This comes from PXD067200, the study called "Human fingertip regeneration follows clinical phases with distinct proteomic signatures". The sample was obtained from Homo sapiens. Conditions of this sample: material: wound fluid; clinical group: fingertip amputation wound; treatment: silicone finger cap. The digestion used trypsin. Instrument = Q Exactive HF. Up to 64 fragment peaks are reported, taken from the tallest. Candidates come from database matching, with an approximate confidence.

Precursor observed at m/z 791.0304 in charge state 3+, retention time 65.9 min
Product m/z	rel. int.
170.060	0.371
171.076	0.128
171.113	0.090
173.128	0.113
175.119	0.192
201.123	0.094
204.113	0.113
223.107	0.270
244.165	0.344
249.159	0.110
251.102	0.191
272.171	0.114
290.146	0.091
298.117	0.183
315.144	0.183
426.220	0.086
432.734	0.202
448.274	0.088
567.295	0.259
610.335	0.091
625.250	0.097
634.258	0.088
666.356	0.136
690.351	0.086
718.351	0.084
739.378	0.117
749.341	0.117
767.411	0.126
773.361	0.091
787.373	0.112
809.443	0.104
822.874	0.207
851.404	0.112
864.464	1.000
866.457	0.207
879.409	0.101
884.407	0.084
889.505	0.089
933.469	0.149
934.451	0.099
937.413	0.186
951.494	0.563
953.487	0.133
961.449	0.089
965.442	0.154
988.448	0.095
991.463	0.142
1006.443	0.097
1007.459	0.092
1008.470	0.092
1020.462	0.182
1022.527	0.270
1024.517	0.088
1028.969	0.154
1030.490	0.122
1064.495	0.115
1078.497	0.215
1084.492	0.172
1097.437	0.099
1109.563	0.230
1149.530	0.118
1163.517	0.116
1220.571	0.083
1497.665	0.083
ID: WQQGNIFSC(cam)SVMH(cam)EALHNR, 85% or none of these, 15%
PTMs: carbamidomethylation on C9 and carbamidomethylation on H13 | Monoisotopic mass: 2370.0746 Da | Error: -2.2 ppm | Cleavages seen: 11 of 18 | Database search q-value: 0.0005 | Protein: Immunoglobulin heavy constant gamma 3 (IGHG3, P01860) | Taxon: Homo sapiens | Measured neutral mass: 2370.069 Da | Residues whose order the peaks leave open: W1-Q2, Q3-N5, C9-V11, A15-L16, H17-N18
Fragment ions: y1 175.119, b2-17 298.117, b2 315.144, y3 426.220, y5 610.335, y6 739.378, y12^2 749.341, y13^2 822.874, y14^2 879.409, y7 933.469, b8 961.449, y17-17^2 1020.462, y17^2 1028.969, y8 1064.495, y18-17^2 1084.492, y12 1497.665